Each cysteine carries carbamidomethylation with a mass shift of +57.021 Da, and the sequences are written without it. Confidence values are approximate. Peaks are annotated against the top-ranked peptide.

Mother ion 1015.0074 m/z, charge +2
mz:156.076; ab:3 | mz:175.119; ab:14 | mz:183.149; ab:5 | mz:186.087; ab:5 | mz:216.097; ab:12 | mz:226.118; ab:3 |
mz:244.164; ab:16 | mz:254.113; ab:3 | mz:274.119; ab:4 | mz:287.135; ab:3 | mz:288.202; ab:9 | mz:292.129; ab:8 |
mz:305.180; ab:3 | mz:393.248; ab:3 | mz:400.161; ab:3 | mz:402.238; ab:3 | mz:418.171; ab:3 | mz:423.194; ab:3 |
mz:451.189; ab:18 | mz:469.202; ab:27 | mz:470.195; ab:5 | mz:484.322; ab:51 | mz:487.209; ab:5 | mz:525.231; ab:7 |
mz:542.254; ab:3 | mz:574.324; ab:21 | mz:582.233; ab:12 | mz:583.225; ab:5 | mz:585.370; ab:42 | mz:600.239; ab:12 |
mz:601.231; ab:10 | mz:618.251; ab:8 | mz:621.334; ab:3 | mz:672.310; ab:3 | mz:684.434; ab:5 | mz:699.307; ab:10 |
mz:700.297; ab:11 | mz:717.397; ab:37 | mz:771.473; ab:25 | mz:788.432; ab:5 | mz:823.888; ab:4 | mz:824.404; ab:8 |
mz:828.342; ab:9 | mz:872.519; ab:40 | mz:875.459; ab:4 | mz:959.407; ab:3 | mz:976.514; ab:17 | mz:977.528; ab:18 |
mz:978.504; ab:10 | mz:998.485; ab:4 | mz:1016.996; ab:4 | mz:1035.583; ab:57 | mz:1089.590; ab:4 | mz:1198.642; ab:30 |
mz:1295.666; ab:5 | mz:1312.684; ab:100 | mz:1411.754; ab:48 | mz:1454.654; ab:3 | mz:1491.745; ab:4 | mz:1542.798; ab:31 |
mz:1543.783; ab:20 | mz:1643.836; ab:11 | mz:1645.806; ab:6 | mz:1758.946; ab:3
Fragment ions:
| m/z | ion |
|---|---|
| 175.119 | y(1) |
| 288.202 | y(2) |
| 484.322 | y(4) |
| 585.370 | y(5) |
| 684.434 | y(6) |
| 771.473 | y(7) |
| 872.519 | y(8) |
| 1035.583 | y(9) |
| 1198.642 | y(10) |
| 1312.684 | y(11) |
| 1411.754 | y(12) |
| 1542.798 | y(13) |
| 1643.836 | y(14) |
| 487.209 | b(5) |
| 618.251 | b(6) |
| 1295.666 | y(11)-17 |
| 254.113 | b(3)-18 |
| 469.202 | b(5)-18 |
| 470.195 | b(5)-17 |
| 600.239 | b(6)-18 |
| 601.231 | b(6)-17 |
| 699.307 | b(7)-18 |
| 700.297 | b(7)-17 |
| 186.087 | int. AN |
| 216.097 | int. NT |
| 287.135 | int. ANT |
| 418.171 | int. ANTM |
Assignment: EAANTMVNYYTSVTPVLR
Conf.: confident
PTMs: none | Chemical formula: C89H141N23O29S | Calculated monoisotopic mass: 2027.9986 Da | Mass error: +0.8 ppm | Matched intensity: 67% | Protein match: Polypyrimidine tract-binding protein 1 (PTBP1, P26599) | Taxon: Homo sapiens

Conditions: The sample originates from Homo sapiens. Sample details: strain: K562; treatment: none (nuclear proteome); extract: nuclear extract, FASP digest; method: label-free, SAX fractionation; fraction: SAX pH 8. Fragmentation by HCD.